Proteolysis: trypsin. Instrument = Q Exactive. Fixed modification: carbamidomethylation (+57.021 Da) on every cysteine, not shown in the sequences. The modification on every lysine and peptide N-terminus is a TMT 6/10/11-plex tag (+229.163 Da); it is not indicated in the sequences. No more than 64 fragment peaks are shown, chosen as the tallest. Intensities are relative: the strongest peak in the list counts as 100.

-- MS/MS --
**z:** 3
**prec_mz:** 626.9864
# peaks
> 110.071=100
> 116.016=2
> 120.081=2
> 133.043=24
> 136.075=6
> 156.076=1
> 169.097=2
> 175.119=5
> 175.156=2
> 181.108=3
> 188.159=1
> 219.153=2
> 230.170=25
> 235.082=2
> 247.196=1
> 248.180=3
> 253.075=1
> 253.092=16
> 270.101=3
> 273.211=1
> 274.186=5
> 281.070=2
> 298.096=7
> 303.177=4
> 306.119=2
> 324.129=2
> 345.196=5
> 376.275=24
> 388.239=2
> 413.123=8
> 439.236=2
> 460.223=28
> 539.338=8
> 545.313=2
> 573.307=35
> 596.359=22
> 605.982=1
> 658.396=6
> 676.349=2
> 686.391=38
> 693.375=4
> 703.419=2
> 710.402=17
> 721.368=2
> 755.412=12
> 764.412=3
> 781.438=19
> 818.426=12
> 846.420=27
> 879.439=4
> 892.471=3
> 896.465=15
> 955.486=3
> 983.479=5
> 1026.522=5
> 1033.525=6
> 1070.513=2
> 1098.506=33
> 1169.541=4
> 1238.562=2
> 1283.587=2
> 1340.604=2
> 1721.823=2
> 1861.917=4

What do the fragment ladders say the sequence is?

The precursor m/z of 626.9864 at charge 3+ translates to a neutral mass of 1877.937 Da.

y series | from C-terminus | start H2O + H+ (19.018):
y1 376.275: +357.257 = K(+229.16)
y2 539.338: +163.063 = Y
y3 596.359: +57.021 = G
y4 710.402: +114.043 = N
y5 781.438: +71.036 = A
y6 896.465: +115.027 = D
y7 1033.525: +137.060 = H
From the last y ion to the intact peptide (MH+): 845.42 = residues left unassigned

Reading from the N-terminal end, the b series starts at a proton (1.007):
b1 345.196: +344.189 = D with the terminal +229.16
b2 460.223: +115.027 = D
b3 573.307: +113.084 = L/I
b4 686.391: +113.084 = L/I
b5 846.420: +160.029 = C(+57.02)
b6 983.479: +137.059 = H
b7 1098.506: +115.027 = D
b8 1169.541: +71.035 = A
b9 1283.587: +114.046 = N
b10 1340.604: +57.017 = G
From the end of the b ladder to the whole peptide (MH+, less water): 520.33 = maybe K(+229.16) + Y; order not shown

DDLLCHDANGYK is the matched peptide, and its calculated mass is 1877.935 Da. Caveat: nothing in these steps tells L from I.

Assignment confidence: 99%
Peak labels: 110.071 [imm. H] | 133.043 [imm. C(cam)] | 136.075 [imm. Y] | 230.170 [whole tag] | 253.092 [int. HD] | 270.101 [int. CH-CO] | 298.096 [int. CH] | 324.129 [int. HDA] | 345.196 [b1] | 376.275 [y1] | 413.123 [int. CHD] | 460.223 [b2] | 539.338 [y2] | 545.313 [a3] | 573.307 [b3] | 596.359 [y3] | 658.396 [a4] | 686.391 [b4] | 693.375 [y4-NH3] | 710.402 [y4] | 764.412 [y5-NH3] | 781.438 [y5] | 818.426 [a5] | 846.420 [b5] | 879.439 [y6-NH3] | 896.465 [y6] | 955.486 [a6] | 983.479 [b6] | 1033.525 [y7] | 1070.513 [a7] | 1098.506 [b7] | 1169.541 [b8] | 1283.587 [b9] | 1340.604 [b10]